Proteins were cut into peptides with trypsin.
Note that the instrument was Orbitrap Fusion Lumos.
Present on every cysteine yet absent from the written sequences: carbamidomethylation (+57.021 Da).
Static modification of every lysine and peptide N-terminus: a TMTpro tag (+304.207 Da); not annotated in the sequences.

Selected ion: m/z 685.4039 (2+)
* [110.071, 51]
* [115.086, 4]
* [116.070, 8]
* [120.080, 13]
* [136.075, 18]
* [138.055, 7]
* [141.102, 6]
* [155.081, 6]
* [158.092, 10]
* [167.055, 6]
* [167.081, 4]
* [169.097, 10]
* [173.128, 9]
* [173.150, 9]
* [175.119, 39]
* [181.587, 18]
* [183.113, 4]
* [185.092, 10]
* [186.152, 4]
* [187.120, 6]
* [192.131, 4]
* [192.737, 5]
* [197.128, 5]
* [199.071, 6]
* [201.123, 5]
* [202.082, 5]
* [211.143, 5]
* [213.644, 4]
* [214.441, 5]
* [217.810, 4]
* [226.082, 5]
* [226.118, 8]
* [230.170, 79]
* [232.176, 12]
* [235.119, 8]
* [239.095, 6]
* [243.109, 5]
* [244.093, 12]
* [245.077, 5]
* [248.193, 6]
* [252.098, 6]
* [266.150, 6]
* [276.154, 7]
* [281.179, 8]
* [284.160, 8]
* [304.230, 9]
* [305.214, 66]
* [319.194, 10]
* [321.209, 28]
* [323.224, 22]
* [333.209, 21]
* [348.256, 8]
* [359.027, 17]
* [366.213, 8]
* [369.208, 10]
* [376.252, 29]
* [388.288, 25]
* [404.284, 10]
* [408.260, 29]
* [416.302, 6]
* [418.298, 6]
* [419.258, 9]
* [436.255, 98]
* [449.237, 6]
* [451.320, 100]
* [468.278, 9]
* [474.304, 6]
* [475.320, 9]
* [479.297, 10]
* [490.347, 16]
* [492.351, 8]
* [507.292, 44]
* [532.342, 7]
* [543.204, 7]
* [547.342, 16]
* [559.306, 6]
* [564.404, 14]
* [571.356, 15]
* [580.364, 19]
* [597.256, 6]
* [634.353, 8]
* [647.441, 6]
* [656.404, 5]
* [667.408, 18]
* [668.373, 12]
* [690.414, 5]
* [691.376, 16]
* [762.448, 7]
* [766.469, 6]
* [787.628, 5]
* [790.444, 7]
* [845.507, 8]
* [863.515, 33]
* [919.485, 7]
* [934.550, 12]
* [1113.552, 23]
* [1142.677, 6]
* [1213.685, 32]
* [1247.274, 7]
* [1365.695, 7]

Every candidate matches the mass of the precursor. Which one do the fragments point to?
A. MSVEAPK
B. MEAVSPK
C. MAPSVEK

MAPSVEK, choice C. Matched b and y fragment ions: 4 for A, 4 for B and 10 for C.

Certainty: 0.99
Identified fragments:
266.150 int. PSV-H2O
284.160 int. PSV
305.214 intact tag
408.260 a1
436.255 b1
451.320 y1
479.297 a2
507.292 b2
580.364 y2
691.376 b4
762.448 a5
766.469 y4
790.444 b5
845.507 y5-H2O
863.515 y5
919.485 b6
934.550 y6